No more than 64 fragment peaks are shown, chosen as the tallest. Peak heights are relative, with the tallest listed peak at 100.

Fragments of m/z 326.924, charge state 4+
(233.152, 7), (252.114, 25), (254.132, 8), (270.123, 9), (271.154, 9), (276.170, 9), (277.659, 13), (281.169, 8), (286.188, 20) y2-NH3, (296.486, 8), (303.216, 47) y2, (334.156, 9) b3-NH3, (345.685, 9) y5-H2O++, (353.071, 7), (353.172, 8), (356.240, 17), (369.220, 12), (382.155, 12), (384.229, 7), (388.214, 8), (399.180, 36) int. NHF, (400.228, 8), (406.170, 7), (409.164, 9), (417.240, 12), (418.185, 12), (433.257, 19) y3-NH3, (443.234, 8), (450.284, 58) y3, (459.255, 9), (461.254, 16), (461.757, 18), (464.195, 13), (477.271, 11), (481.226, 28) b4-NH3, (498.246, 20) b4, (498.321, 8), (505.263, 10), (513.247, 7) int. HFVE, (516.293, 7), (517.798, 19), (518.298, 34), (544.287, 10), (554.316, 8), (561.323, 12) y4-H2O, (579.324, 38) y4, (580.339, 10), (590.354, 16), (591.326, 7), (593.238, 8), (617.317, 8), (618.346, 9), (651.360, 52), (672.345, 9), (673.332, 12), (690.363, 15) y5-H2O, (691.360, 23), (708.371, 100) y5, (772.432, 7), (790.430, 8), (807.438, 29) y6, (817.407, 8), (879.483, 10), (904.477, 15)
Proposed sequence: VNHFVEEFKR
Certainty: 0.99
Modifications: none; Monoisotopic mass: 1303.6673 Da; Cleavages seen: 5 of 9; Protein match: Heat shock 70 kDa protein 1A (HSPA1A, P0DMV8); Location: 238-247; Measured neutral mass: 1303.667 Da; Specificity: one end was not made by the enzyme; Order not fixed by the main ion series: V1-F4, K9-R10

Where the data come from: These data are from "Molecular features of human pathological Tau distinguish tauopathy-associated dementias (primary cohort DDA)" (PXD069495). This one is from Homo sapiens. Conditions of this sample: material: cerebral cortex; clinical group: chronic traumatic encephalopathy; extract: sarkosyl-insoluble fraction. Protein cleavage by trypsin. MS instrument: timsTOF Pro.